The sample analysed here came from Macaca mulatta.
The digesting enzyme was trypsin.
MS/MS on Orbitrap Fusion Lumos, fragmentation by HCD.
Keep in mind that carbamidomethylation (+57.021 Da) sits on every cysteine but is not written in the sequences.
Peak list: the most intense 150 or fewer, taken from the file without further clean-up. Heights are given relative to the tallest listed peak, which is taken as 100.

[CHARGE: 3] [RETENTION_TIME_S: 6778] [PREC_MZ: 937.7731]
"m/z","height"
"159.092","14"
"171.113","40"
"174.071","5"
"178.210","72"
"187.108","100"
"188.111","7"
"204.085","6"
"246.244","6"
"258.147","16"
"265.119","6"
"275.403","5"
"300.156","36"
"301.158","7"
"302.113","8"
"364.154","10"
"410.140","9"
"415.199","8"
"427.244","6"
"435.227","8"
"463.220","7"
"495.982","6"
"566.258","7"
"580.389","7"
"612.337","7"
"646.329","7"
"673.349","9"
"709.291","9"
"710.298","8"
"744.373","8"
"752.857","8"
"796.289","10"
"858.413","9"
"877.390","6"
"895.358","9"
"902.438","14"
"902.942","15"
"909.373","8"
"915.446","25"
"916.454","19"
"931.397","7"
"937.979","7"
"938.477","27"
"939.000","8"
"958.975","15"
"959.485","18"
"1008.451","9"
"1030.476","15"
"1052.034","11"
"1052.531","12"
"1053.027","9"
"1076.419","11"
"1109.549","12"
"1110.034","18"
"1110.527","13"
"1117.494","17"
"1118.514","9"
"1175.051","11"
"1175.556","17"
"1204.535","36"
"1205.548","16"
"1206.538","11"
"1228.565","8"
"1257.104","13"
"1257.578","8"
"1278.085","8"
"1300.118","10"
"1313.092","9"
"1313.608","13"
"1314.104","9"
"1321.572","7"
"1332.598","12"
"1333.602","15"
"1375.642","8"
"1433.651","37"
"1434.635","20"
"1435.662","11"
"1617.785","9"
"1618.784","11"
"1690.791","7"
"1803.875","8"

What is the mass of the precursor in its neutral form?
2810.297 Da, found by subtracting 1.00728 from the m/z and multiplying the difference by 3.

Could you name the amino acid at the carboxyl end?
Alanine (A)

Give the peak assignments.
187.108 y2, 258.147 y3, 673.349 y6, 744.373 y7, 858.413 y8, 915.446 y9, 1030.476 y10, 1117.494 y11, 1204.535 y12, 1332.598 y13, 1433.651 y14, 1690.791 y16, 1803.875 y17, 902.438 y17^2, 958.975 y18^2, 1052.034 y19^2, 1109.549 y20^2, 1175.051 y21^2, 171.113 b2, 300.156 b3, 463.220 b4, 709.291 b6, 895.358 b7, 1008.451 b8, 1313.092 b23^2, 435.227 a4, 302.113 int DW, 364.154 int AEY, 410.140 int YMD, 415.199 int DWI, 159.092 imm(W), 188.111 y2 M+1, 301.158 b3 M+1, 710.298 b6 M+1, 902.942 y17^2 M+1, 916.454 y9 M+1, 959.485 y18^2 M+1, 1052.531 y19^2 M+1, 1053.027 y19^2 M+2, 1175.556 y21^2 M+1, 1205.548 y12 M+1, 1333.602 y13 M+1

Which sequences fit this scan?
1. VAEYMDWILEKTQSSDGNARMQAPA: 99%

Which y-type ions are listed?
y2, y3, y6, y7, y8, y9, y10, y11, y12, y13, y14, y16, y17, y18, y19, y20 and y21.

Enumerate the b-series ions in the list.
b2, b3, b4, b6, b7, b8 and b23.

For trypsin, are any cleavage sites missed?
2, C-terminal to K11 and R20.

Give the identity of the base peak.
The peak at m/z 187.108 is y2: the last 2 residues (PA), charge 1+.